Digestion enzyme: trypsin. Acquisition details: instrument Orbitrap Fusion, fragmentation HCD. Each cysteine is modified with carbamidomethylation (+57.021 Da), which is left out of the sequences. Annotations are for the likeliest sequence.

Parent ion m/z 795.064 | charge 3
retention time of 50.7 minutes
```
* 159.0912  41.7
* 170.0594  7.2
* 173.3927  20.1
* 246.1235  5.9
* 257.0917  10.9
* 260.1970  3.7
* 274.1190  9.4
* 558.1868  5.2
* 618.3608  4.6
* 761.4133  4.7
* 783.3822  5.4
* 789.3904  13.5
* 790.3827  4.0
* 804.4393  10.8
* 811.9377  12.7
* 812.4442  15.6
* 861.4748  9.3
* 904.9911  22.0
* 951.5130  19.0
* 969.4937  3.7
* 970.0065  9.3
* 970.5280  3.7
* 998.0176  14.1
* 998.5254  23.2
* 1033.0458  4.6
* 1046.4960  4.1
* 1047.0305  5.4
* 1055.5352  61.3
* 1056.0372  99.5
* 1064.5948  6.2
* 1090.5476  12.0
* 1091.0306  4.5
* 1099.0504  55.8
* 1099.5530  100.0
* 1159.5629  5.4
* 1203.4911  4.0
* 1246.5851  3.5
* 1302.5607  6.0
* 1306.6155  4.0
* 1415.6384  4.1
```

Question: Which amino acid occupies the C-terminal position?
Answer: Lysine, K.

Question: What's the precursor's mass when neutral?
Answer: From (m/z − 1.00728) × 3 we get 2382.170 Da.

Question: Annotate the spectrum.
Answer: 260.20 is y2, 618.36 is y5, 804.44 is y6, 951.51 is y7, 1064.59 is y8, 761.41 is y12²⁺, 811.94 is y13²⁺, 861.47 is y14²⁺, 904.99 is y15²⁺, 998.02 is y17²⁺, 1055.54 is y18²⁺, 1099.05 is y19²⁺, 274.12 is b2, 790.38 is b14²⁺, 1047.03 is y18-NH3²⁺, 1090.55 is y19-NH3²⁺, 558.19 is b5-NH3, 1203.49 is b11-NH3, 1302.56 is b12-NH3, 1415.64 is b13-NH3, 246.12 is a2, 789.39 is p-NH3³⁺, 159.09 is W immonium, 812.44 is y13²⁺ M+1, 998.53 is y17²⁺ M+1, 1056.04 is y18²⁺ M+1, 1099.55 is y19²⁺ M+1

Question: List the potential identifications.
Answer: WSN(deam)GESVTSRDVIFWMNLLK - 95%

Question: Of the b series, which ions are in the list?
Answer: b2 and b14.